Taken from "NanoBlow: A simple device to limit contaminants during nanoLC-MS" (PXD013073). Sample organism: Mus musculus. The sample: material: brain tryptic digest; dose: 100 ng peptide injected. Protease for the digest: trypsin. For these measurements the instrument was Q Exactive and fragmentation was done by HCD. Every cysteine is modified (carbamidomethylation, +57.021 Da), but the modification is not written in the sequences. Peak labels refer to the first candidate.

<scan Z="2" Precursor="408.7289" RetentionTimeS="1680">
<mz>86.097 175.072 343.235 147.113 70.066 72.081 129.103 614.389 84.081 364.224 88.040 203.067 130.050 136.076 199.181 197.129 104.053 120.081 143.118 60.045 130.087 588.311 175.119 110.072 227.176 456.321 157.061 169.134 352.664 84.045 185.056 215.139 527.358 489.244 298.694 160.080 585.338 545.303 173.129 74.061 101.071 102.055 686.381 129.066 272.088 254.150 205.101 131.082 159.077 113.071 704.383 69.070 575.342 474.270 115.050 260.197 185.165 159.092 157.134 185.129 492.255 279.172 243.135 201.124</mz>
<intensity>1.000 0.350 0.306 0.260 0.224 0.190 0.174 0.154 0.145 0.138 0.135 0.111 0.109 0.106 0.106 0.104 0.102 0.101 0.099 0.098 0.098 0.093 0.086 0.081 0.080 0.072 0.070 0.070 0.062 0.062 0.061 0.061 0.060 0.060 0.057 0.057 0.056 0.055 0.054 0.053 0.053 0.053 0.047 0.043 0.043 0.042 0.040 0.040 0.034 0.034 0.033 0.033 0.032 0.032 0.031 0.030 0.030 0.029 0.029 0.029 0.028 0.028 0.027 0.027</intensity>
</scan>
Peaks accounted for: S immonium 60.045 | P immonium 70.066 | V immonium 72.081 | K-NH3 immonium 84.081 | L/I immonium 86.097 | a1 88.040 | y1-H2O 129.103 | y1-NH3 130.087 | int(SA-CO) 131.082 | y1 147.113 | int(AL-CO) 157.134 | int(SA) 159.077 | int(PV-CO) 169.134 | a2 175.072 | b2-H2O 185.056 | int(AL) 185.129 | int(PV) 197.129 | b2 203.067 | b3-H2O 272.088 | y6-H2O++ 298.694 | y3 343.235 | y4 456.321 | y5 527.358 | y6 614.389
Call: DSSALPVK
P(correct): 99%
Other possibilities: none close
PTMs: none; Precursor error: +5.3 ppm; Intensity explained: 62%; Taxon: Mus musculus